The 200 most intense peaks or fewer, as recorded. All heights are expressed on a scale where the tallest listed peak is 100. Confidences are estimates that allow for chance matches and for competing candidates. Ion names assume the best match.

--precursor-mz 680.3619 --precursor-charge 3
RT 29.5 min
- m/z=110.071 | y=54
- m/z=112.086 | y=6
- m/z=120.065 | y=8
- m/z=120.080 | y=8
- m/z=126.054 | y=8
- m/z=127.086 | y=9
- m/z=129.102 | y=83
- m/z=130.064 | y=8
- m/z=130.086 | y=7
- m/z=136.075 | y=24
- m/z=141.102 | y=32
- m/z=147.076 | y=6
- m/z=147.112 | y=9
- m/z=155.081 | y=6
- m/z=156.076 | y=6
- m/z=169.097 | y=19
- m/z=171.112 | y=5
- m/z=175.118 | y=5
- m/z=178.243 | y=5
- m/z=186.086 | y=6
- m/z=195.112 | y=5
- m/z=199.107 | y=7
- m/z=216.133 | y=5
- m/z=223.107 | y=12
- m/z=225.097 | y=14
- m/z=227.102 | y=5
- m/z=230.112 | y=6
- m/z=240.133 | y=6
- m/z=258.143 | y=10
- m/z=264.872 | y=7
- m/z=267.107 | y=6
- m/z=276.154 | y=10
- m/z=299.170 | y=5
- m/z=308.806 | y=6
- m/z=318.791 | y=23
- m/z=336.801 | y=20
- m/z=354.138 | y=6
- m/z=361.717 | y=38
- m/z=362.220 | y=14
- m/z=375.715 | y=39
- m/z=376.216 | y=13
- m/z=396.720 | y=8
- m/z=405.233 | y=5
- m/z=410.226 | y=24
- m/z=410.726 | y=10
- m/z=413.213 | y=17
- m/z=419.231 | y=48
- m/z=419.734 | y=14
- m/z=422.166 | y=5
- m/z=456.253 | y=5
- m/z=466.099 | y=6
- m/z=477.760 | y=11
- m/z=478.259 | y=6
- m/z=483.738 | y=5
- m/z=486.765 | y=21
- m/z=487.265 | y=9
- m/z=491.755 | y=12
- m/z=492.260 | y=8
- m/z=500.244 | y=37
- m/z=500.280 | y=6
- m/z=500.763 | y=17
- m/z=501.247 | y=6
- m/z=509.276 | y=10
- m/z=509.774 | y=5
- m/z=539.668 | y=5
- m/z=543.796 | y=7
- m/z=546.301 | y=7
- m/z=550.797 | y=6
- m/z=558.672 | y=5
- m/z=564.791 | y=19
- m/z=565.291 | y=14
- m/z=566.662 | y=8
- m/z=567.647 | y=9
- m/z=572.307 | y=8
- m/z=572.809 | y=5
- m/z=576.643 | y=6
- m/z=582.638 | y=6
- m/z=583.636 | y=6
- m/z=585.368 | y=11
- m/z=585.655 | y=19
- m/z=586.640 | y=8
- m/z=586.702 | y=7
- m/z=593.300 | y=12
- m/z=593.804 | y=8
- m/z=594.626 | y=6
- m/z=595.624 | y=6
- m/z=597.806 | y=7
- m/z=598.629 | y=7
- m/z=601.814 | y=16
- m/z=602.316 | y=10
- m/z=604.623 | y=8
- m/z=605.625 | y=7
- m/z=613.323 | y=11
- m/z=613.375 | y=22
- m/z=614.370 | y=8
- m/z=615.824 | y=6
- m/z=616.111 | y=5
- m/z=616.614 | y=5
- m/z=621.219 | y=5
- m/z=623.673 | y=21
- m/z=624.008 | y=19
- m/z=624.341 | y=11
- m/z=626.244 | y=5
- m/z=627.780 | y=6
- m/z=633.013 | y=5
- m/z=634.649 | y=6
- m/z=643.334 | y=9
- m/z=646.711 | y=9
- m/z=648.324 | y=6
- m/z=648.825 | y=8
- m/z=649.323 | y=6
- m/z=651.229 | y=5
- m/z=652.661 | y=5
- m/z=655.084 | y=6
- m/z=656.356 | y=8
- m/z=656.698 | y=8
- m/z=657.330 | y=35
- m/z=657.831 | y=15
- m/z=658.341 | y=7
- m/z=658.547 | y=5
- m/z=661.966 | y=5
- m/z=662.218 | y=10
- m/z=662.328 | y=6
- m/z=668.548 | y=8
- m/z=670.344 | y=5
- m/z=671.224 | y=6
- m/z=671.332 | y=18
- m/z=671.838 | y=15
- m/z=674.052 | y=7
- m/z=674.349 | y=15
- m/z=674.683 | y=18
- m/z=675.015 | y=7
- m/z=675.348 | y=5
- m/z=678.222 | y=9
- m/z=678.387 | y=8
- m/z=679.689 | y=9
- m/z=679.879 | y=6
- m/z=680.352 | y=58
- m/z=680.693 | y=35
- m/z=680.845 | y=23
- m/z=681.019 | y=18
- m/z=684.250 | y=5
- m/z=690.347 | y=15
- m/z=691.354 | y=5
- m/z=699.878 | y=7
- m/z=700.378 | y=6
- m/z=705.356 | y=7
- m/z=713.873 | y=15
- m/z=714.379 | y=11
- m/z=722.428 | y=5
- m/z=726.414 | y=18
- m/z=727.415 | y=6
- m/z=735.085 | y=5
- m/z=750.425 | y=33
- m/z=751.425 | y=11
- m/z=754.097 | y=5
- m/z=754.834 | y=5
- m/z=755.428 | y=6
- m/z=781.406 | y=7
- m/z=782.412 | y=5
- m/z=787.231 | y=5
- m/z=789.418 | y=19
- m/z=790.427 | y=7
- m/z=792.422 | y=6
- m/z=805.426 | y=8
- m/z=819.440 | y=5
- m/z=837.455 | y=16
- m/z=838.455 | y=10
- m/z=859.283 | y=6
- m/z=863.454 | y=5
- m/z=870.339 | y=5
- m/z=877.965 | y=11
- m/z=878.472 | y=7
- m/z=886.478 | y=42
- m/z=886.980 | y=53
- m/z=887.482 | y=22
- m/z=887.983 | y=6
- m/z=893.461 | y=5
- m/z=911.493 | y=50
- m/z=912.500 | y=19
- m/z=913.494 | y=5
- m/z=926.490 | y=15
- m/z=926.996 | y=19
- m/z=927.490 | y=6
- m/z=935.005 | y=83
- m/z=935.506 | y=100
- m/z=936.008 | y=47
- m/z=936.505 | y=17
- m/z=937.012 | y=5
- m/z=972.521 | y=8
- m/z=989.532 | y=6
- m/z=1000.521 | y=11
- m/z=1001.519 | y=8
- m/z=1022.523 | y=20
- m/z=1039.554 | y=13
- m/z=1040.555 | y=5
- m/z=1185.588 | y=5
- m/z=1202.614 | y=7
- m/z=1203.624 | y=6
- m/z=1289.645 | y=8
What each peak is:
| m/z | ion |
|---|---|
| 110.071 | Imm-H |
| 112.086 | Imm-R-NH3 |
| 129.102 | y1-H2O |
| 130.086 | y1-NH3 |
| 136.075 | Imm-Y |
| 147.112 | y1 |
| 186.086 | int QG |
| 225.097 | int HS |
| 258.143 | y2-H2O |
| 267.107 | int HE |
| 276.154 | y2 |
| 299.170 | int GQI |
| 354.138 | int SHE |
| 375.715 | b6 2+ |
| 376.216 | b6 2+ isotope |
| 410.226 | b7-H2O 2+ |
| 410.726 | b7-H2O 2+ isotope |
| 413.213 | y3 |
| 419.231 | b7 2+ |
| 419.734 | b7 2+ isotope |
| 456.253 | y8 2+ |
| 491.755 | b8-H2O 2+ |
| 492.260 | b8-H2O 2+ isotope |
| 500.244 | y4 |
| 500.280 | b4 |
| 500.763 | b8 2+ |
| 501.247 | int IHSY |
| 564.791 | b9 2+ |
| 565.291 | b9 2+ isotope |
| 593.300 | b10 2+ |
| 593.804 | b10 2+ isotope |
| 601.814 | y10 2+ |
| 602.316 | y10 2+ isotope |
| 613.323 | y5 |
| 648.324 | b11-H2O 2+ |
| 648.825 | b11-NH3 2+ |
| 649.323 | b11-NH3 2+ isotope |
| 657.330 | b11 2+ |
| 657.831 | b11 2+ isotope |
| 674.349 | precursor-H2O 3+ |
| 674.683 | precursor-H2O 3+ isotope |
| 675.015 | precursor-H2O 3+ 2nd isotope |
| 675.348 | precursor-H2O 3+ 3rd isotope |
| 705.356 | b12-NH3 2+ |
| 713.873 | b12 2+ |
| 714.379 | b12 2+ isotope |
| 722.428 | a6 |
| 726.414 | y6 |
| 727.415 | y6 isotope |
| 750.425 | b6 |
| 751.425 | b6 isotope |
| 805.426 | b14-NH3 2+ |
| 819.440 | b7-H2O |
| 837.455 | b7 |
| 838.455 | b7 isotope |
| 911.493 | y8 |
| 912.500 | y8 isotope |
| 972.521 | a8 |
| 1000.521 | b8 |
| 1001.519 | b8 isotope |
| 1022.523 | y9-NH3 |
| 1039.554 | y9 |
| 1040.555 | y9 isotope |
| 1185.588 | b10 |
| 1202.614 | y10 |
| 1203.624 | y10 isotope |
| 1289.645 | y11 |
Top candidate: LERTIHSYQGQIISHEK
Confidence: high
Modifications: none
Molecular formula: C89H143N27O28
Monoisotopic mass: 2038.0596 Da
Error: +2.1 ppm
Intensity explained: 40%
Cleavages seen: 12 of 16
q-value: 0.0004
Stretches of unproven order: L1-T4, I5-H6

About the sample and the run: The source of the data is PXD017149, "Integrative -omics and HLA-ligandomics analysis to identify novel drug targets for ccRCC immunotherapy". Sample organism: Homo sapiens. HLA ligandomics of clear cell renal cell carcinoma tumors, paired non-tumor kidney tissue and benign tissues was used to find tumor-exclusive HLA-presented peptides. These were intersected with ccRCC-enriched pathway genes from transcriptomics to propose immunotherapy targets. Conditions of this sample: material: tumor tissue; clinical group: clear cell renal cell carcinoma; extract: HLA class II peptides (Tü39 and L243 immunoprecipitation). The peptides went into the measurement without being digested by a protease. Peptides were fragmented with HCD and the spectra were recorded on LTQ Orbitrap.